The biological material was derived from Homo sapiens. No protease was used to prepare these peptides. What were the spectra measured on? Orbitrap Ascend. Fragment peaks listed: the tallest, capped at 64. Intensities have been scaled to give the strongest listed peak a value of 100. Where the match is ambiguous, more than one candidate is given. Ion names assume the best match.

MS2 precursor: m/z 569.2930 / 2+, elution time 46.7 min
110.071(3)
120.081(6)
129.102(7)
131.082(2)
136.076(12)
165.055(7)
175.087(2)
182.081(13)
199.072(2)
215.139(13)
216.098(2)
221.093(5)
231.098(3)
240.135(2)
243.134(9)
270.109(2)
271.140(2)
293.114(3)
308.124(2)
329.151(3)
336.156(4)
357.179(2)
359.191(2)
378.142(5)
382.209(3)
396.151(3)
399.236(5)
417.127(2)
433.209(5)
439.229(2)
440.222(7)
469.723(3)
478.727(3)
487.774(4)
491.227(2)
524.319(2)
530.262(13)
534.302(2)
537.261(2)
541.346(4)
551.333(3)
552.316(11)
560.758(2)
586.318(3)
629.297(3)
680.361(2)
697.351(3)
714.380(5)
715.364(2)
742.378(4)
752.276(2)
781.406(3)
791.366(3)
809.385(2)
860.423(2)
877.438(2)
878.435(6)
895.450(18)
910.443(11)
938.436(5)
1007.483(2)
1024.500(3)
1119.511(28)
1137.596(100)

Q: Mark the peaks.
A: 182.081: y1, 680.361: y5, 781.406: y6, 895.450: y7, 1024.500: y8, 243.134: b2, 357.179: b3, 715.364: b6, 293.114: y2-17, 534.302: y4-17, 382.209: y6-18^2, 877.438: y7-18, 878.435: y7-17, 439.229: y7-18^2, 1007.483: y8-17, 440.222: b4-18, 697.351: b6-18, 215.139: a2, 359.191: int(TEK), 136.076: Y immonium

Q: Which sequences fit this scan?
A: IENTEKLQY [very high, 99%]

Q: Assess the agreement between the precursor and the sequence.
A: +0.1 ppm, based on a calculated m/z of 569.2930.

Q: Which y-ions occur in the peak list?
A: y1, y5, y6, y7 and y8.